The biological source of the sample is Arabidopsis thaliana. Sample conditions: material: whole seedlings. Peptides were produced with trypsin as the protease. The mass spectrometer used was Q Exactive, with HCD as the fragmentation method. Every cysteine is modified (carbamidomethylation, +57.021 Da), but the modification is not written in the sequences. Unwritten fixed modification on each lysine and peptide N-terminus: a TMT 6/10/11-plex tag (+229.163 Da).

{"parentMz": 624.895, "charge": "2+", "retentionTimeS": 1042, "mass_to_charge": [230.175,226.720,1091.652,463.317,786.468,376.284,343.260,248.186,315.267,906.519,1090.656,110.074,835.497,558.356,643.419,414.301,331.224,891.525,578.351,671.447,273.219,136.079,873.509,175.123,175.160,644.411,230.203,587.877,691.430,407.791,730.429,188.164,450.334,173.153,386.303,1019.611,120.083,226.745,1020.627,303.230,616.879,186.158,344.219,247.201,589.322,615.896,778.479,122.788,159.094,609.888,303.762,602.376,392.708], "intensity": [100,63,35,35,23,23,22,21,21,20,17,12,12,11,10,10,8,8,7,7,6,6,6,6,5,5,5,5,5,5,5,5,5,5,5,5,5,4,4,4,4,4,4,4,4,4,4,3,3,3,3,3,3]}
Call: LAGSLDSK 0.99
Mods: only the fixed ones; Calculated monoisotopic mass: 1247.7491 Da; Bond coverage: 7 of 7; Precursor neutral mass: 1247.775 Da
Marked peaks: 376.284 -> y1 +K, 463.317 -> y2 +S, 578.351 -> y3 +D, 691.430 -> y4 +L, 778.479 -> y5 +S, 835.497 -> y6 +G, 906.519 -> y7 +A, 343.260 -> b1 +L, 414.301 -> b2 +A, 558.356 -> b4 +GS, 671.447 -> b5 +L, 786.468 -> b6 +D, 873.509 -> b7 +S, 315.267 -> a1, 386.303 -> a2, 615.896 -> precursor-H2O²⁺, 230.175 -> tag ion